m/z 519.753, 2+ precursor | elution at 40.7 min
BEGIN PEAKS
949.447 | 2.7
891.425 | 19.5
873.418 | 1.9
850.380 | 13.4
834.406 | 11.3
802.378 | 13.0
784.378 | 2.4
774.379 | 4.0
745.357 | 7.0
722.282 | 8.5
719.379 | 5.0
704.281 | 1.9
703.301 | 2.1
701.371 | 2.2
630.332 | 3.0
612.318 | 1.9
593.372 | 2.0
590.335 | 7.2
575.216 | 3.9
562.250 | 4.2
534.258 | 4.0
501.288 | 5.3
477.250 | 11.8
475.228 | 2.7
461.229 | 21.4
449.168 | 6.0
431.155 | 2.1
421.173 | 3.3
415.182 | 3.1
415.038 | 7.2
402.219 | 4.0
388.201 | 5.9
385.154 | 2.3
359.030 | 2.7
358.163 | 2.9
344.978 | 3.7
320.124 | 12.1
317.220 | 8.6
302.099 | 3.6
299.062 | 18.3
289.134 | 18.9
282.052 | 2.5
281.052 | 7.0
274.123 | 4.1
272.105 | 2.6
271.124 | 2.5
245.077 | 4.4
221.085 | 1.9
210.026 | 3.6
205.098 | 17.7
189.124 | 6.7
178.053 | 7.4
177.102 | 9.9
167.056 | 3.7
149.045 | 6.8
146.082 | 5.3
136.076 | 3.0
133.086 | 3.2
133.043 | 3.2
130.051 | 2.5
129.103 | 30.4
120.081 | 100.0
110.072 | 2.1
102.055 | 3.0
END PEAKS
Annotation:
189.124,y2
317.220,y3
477.250,y4
590.335,y5
719.379,y6
834.406,y7
891.425,y8
205.098,b2
320.124,b3
449.168,b4
562.250,b5
722.282,b6
850.380,b7
949.447,b8
475.228,b8++
701.371,y6-H2O
873.418,y8-H2O
431.155,b4-H2O
177.102,a2
421.173,a4
534.258,a5
245.077,int. DE
274.123,int. LC(cam)
289.134,int. C(cam)K
302.099,int. GDE
358.163,int. DEL
388.201,int. C(cam)KV
402.219,int. LC(cam)K
415.182,int. GDEL
501.288,int. LC(cam)KV
102.055,imm E
120.081,imm F
133.043,imm C(cam)
Candidate: FGDELC(cam)KVA
Probability correct: 0.99
Modified residues: carbamidomethylation on C6 | Monoisotopic mass: 1037.4852 Da | Matched intensity: 64% | Protein match: Albumin (ALB, P02769) | Position in protein: 94-102

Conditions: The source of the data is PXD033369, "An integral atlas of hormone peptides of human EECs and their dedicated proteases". This sample is of Homo sapiens origin. Sample details: genotype: wild type. The samples were not digested with a protease. The peptides were measured on Orbitrap Exploris 480.